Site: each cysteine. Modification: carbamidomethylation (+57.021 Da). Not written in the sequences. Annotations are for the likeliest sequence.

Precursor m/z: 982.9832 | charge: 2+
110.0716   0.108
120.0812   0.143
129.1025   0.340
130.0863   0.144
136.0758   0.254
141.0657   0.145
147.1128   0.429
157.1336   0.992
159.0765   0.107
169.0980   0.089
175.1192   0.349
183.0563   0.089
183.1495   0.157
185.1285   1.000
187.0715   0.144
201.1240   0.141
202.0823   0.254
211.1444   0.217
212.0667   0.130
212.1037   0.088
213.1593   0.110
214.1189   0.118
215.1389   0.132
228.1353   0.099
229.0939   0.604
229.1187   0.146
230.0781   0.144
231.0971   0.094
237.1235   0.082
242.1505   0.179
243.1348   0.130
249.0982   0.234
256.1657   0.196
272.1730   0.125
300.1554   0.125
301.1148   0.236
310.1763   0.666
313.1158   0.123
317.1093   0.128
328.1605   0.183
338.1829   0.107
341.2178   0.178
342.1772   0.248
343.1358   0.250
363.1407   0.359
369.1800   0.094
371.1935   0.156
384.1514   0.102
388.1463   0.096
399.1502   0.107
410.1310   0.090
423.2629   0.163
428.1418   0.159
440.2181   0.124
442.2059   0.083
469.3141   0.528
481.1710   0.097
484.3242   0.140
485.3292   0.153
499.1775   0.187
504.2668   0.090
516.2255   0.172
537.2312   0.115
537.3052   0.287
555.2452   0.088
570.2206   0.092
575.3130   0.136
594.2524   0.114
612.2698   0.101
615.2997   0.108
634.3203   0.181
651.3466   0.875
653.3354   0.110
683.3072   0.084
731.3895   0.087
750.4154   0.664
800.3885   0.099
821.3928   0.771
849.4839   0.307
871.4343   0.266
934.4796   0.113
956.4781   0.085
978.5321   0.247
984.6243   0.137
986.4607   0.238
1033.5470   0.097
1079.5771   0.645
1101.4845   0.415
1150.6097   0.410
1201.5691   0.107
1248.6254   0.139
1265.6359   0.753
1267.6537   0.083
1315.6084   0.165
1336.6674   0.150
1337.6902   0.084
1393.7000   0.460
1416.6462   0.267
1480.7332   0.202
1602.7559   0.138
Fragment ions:
147.1128,y1
310.1763,y2
423.2629,y3
537.3052,y4
651.3466,y5
750.4154,y6
849.4839,y7
978.5321,y8
1079.5771,y9
1150.6097,y10
185.1285,b2
256.1657,b3
371.1935,b4
986.4607,b11
129.1025,y1-H2O
130.0863,y1-NH3
634.3203,y5-NH3
555.2452,b6-NH3
683.3072,b8-NH3
157.1336,a2
300.1554,internal LAD
301.1148,internal ADN
317.1093,internal DNS
328.1605,internal VNN
342.1772,internal NNI
388.1463,internal ADNS
136.0758,imm. Y
Proposed peptide: ALADNSGANATEVVNNIYK at M+1 [90%]
PTMs: none; Calculated monoisotopic mass: 1962.9647 Da; Share of listed intensity explained: 42%; Measured neutral mass: 1963.952 Da (M+1 peak); Order not fixed by the main ion series: A1-L2, N5-N9

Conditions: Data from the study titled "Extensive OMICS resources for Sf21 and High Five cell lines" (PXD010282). The study covers Spodoptera frugiperda and Trichoplusia ni. The sample: strain: Sf21; material: cells; extract: tryptic peptides, high pH reversed-phase prefractionated; method: MaxQuant Andromeda peak list, HCD FTMS. Protease for the digest: trypsin. Fragments with a clear isotope pattern were recalculated as singly charged ions.